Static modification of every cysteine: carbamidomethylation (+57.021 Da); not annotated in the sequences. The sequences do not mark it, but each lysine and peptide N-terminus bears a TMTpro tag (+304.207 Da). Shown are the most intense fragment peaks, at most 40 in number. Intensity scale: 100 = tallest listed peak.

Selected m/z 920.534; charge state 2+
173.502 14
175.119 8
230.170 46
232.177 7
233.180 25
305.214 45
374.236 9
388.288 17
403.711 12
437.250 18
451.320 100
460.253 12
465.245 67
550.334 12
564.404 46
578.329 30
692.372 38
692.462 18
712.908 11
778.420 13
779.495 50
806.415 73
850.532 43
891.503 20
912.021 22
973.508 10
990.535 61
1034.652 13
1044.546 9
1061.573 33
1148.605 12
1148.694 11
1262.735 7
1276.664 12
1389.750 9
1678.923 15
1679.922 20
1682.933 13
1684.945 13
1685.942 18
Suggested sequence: CLNNLAASQLK, 0.99
Molecular formula: C67[13C]14H140N18[15N]4O23S
Theoretical neutral mass: 1839.0533 Da
Backbone bonds with an ion: 9 of 10
Source protein: Peptidyl-prolyl cis-trans isomerase FKBP8 (Fkbp8, Q3B7U9)
Species: Rattus norvegicus
Neutral mass: 1839.053 Da
Stretches of unproven order: L5-A6
Annotation:
173.502 14 ?
175.119 8 ?
230.170 46 ?
232.177 7 ?
233.180 25 ?
305.214 45 intact tag
374.236 9 ?
388.288 17 ?
403.711 12 ?
437.250 18 a1
451.320 100 y1
460.253 12 ?
465.245 67 b1
550.334 12 a2
564.404 46 y2
578.329 30 b2
692.372 38 b3
692.462 18 y3
712.908 11 ?
778.420 13 a4
779.495 50 y4
806.415 73 b4
850.532 43 y5
891.503 20 ?
912.021 22 p-NH3^2+
973.508 10 b6-NH3
990.535 61 b6
1034.652 13 y7
1044.546 9 b7-NH3
1061.573 33 b7
1148.605 12 b8
1148.694 11 y8
1262.735 7 y9
1276.664 12 b9
1389.750 9 b10
1678.923 15 ?
1679.922 20 ?
1682.933 13 ?
1684.945 13 ?
1685.942 18 ?

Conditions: Sample: Rattus norvegicus. Experimental condition: material: whole brain. Enzymatic digestion was performed using trypsin. Measured on Orbitrap Fusion (HCD).